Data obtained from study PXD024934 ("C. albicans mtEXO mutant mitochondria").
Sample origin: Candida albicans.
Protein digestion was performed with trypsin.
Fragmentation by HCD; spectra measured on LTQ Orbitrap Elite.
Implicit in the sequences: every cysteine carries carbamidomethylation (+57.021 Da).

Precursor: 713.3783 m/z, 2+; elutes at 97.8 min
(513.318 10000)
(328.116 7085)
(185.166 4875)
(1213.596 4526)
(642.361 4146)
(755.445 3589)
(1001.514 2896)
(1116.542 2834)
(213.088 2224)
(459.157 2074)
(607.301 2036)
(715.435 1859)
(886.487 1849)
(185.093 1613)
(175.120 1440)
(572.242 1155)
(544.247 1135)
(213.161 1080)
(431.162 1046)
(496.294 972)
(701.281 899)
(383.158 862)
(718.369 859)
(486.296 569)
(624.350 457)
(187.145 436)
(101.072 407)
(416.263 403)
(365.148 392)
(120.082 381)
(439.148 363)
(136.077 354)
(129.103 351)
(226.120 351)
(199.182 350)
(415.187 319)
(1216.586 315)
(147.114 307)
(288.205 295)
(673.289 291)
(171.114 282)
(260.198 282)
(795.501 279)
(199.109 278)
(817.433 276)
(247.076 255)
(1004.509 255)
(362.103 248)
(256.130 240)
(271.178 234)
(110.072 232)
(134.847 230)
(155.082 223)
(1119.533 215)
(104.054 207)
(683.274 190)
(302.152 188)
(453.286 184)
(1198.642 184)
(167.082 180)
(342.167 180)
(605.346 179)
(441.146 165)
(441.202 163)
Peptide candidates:
  VIPDDMLEPGALR (prob. 99%)
Calculated monoisotopic mass: 1424.7334 Da; Matched intensity: 80%; From protein: Cytochrome c oxidase subunit 2 (COX2, Q9B8D8); Protein positions: 136-148; Precursor neutral mass: 1424.742 Da; Stretches of unproven order: V1-I2, G10-A11
Ions assigned: 104.054 immonium M, 155.082 PG internal, 175.120 y1, 185.093 PD-CO internal, 185.166 a2, 213.088 PD internal, 213.161 b2, 226.120 PGA internal, 247.076 DM internal, 271.178 y2-NH3, 288.205 y2, 328.116 PDD internal, 362.103 DDM internal, 416.263 y4, 441.202 IPDD internal, 459.157 PDDM internal, 496.294 y5-NH3, 513.318 y5, 572.242 PDDML internal, 607.301 y11++, 624.350 y6-H2O, 642.361 y6, 701.281 PDDMLE internal, 755.445 y7, 886.487 y8, 1001.514 y9, 1116.542 y10, 1213.596 y11